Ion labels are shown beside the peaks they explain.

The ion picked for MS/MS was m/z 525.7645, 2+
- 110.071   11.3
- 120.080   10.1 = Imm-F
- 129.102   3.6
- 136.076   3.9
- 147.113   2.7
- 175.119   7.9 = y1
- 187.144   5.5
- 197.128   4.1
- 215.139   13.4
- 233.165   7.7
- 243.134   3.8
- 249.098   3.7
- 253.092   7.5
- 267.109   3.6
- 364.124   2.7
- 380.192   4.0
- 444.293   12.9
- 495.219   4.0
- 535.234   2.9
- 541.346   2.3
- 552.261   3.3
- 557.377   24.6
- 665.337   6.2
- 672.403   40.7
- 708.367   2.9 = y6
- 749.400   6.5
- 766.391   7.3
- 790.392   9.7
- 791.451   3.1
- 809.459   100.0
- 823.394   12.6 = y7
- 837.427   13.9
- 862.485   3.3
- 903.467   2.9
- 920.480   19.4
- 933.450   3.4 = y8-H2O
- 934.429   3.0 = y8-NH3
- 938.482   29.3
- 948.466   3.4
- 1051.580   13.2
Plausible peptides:
1) VQDELFSGR (0.90)
Modified residues: none; Intensity explained: 9%; Bond coverage: 3 of 8; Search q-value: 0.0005; Neutral mass: 1049.514 Da

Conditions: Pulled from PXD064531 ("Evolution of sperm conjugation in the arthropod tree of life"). Sample conditions: organism: Cuerna striata; material: spermatostyles (pooled from several males); extract: SDS-PAGE gel slice, in-gel tryptic digest; fraction: gel slice 3. Digested with trypsin. Data acquired on Orbitrap Fusion Lumos.